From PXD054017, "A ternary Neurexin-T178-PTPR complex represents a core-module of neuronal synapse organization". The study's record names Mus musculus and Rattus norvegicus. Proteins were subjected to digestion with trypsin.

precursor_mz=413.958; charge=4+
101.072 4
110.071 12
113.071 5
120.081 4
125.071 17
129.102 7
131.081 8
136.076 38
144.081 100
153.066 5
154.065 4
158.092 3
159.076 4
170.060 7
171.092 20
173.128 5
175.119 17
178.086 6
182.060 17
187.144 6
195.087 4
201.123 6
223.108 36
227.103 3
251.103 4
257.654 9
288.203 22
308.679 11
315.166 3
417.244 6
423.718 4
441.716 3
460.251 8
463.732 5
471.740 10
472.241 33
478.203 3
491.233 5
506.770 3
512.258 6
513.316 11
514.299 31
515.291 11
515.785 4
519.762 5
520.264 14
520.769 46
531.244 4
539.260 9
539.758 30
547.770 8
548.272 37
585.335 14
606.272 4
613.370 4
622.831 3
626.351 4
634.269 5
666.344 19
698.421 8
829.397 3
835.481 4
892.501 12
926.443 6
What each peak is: 175.119 = y1 +R | 288.203 = y2 +L | 417.244 = y3 +E | 514.299 = y4 +P | 257.654 = y4(2+) | 585.335 = y5 +A | 698.421 = y6 +L | 835.481 = y7 +H | 892.501 = y8 +G | 622.831 = y11(2+) +SQH | 666.344 = y12(2+) +S | 159.076 = b2 +AS | 478.203 = b9(2+) | 158.092 = y1-NH3 | 506.770 = y9-NH3(2+) | 131.081 = a2 | 101.072 = immonium Q | 110.071 = immonium H | 136.076 = immonium Y
Candidate: ASYSSQHGHLAPELR (very strong)
Formula: C71H109N23O23
Bonds covered: 11 of 14
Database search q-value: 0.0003
Order not shown by the fragments: A1-S2, S5-H7